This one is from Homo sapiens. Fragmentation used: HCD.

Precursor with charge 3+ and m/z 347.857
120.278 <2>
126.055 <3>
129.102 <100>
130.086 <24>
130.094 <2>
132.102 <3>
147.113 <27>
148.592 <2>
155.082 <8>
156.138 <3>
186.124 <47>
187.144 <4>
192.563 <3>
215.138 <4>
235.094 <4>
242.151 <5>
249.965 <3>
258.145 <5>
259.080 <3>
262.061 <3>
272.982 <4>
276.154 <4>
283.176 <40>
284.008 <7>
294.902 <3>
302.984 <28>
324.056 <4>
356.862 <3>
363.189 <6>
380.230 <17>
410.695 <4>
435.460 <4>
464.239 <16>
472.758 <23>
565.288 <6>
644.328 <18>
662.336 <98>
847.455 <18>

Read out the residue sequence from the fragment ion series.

At charge 3+, a precursor m/z of 347.857 gives a neutral mass of 1040.549 Da.

From a start of water plus a proton (19.018), the y ions read from the C-terminal end:
y1 147.113: +128.095 = K
y2 276.154: +129.041 = E
y3 363.189: +87.035 = S
y4 464.239: +101.050 = T
y5 565.288: +101.049 = T
y6 662.336: +97.048 = P
y8 847.455: +185.119 = a gap that may be G + K (this step gives no order)
Gap from the last y ion to MH+: 194.10 = tentatively P + P

Partial sequence: <194.10><185.119>PTTSEK.

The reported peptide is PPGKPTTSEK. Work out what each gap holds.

- PP: calculated 194.106, observed 194.10
- GK: calculated 185.116, observed 185.119
Peptide mass: 1040.550 Da (calculated).

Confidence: very strong
Annotation: y_1 at 147.113 | y_2 at 276.154 | y_3 at 363.189 | y_4 at 464.239 | y_5 at 565.288 | y_6 at 662.336 | y_8 at 847.455 | y_9²⁺ at 472.758 | b_4 at 380.230 | y_1-H2O at 129.102 | y_1-NH3 at 130.086 | y_2-H2O at 258.145 | y_6-H2O at 644.328 | int. PG at 155.082 | int. GK at 186.124 | int. PGK at 283.176